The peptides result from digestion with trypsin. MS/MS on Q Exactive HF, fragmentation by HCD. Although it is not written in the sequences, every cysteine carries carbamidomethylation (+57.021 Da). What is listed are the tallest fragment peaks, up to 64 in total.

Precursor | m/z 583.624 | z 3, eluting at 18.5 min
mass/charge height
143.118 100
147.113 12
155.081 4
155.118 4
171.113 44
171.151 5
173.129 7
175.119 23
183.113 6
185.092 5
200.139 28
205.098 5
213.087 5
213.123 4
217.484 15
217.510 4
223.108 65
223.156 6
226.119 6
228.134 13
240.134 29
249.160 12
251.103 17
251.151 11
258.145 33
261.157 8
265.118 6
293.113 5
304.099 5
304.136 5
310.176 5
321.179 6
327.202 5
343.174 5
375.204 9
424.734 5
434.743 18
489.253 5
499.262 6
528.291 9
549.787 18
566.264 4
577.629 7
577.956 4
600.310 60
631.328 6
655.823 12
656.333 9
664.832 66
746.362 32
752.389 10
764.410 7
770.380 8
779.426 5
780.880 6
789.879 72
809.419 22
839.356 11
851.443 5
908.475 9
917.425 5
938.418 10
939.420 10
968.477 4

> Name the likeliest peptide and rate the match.
GLSYETTESPRPAGQR
Posterior probability: 99%

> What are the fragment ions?
143.12 a2 | 789.88 y14++ | 664.83 y12++ | 223.11 int. SY-CO | 600.31 y11++ | 171.11 b2 | 258.15 b3 | 746.36 y13++ | 240.13 b3-H2O | 175.12 y1 | 434.74 y8++ | 549.79 y10++ | 251.10 int. SY | 655.82 y12-H2O++ | 528.29 y5 | 764.41 y7-NH3 | 265.12 int. YE-CO | 499.26 y9++ | 226.12 int. PAG | 780.88 y14-H2O++ | 343.17 y3-NH3 | 185.09 int. SP | 293.11 int. YE | 851.44 y8-NH3

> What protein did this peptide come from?
Reticulon (RTN1, E1BP30), residues 365 to 380.